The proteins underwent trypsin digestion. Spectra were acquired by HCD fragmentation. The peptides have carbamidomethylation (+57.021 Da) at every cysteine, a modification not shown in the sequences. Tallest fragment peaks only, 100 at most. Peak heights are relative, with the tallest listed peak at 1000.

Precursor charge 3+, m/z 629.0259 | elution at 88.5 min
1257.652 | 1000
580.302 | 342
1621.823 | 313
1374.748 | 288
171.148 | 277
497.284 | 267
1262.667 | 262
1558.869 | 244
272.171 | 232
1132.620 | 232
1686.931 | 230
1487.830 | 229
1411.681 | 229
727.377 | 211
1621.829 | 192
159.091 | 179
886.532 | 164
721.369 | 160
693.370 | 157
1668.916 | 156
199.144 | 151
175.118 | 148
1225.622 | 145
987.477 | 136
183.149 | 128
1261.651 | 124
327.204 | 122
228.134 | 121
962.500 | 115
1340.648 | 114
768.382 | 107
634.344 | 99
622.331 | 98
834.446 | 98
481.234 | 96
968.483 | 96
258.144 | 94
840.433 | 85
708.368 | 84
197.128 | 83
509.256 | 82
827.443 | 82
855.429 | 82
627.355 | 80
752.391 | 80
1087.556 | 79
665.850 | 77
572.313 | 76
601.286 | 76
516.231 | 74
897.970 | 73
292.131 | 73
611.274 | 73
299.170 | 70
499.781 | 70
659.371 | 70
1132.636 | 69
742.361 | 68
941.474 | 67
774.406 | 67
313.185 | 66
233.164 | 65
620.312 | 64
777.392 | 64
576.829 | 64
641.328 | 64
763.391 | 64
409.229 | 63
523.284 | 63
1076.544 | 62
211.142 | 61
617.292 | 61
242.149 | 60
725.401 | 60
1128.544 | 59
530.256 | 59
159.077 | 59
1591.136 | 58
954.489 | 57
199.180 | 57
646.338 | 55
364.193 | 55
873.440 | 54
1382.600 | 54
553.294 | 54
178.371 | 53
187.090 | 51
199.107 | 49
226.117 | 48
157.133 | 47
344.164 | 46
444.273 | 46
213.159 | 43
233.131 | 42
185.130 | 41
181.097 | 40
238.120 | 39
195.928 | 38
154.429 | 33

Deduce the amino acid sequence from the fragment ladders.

The precursor ion (m/z 629.0259, charge 3+) has a neutral mass of 1884.056 Da.

With water plus a proton (19.018) as the starting point, the y ladder from the C-terminus reads:
y1 175.118: +156.100 = R
y2 272.171: +97.053 = P
y4 497.284: +225.113 = perhaps P + Q (order unknown)
y5 634.344: +137.060 = H
y6 721.369: +87.025 = S
y7 834.446: +113.077 = L/I
y8 962.500: +128.054 = Q
y10 1132.620: +170.120 = perhaps A + V, or G + L/I (order unknown)
y11 1261.651: +129.031 = E
y12 1374.748: +113.097 = L/I
y13 1487.830: +113.082 = L/I
y14 1558.869: +71.039 = A
y15 1686.931: +128.062 = Q
Last y -> MH+ (whole peptide): 198.13 = maybe V + V

Reading from the N-terminal end, the b series starts at a proton (1.007):
b2 199.144: +198.137 = maybe V + V
b3 327.204: +128.060 = Q

Result: <198.137>QALLE<170.120>QLSH<225.113>PR, incomplete where a mass is shown. Each L may be isoleucine.

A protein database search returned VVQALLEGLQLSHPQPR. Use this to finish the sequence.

198.137: VV, 198.137 by calculation
170.120: GL, 170.106 by calculation
225.113: PQ, 225.111 by calculation
Whole peptide: calculated 1884.058 Da, measured 1884.056.

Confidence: near certain
Ions assigned: y1 at 175.118; y2 at 272.171; y4 at 497.284; y5 at 634.344; y6 at 721.369; y7 at 834.446; y8 at 962.500; y10 at 1132.620; y11 at 1261.651; y12 at 1374.748; y13 at 1487.830; y14 at 1558.869; y15 at 1686.931; b2 at 199.144; b3 at 327.204; y11-H2O 2+ at 622.331; y15-H2O at 1668.916; a2 at 171.148; internal-VQA at 299.170; internal-QAL at 313.185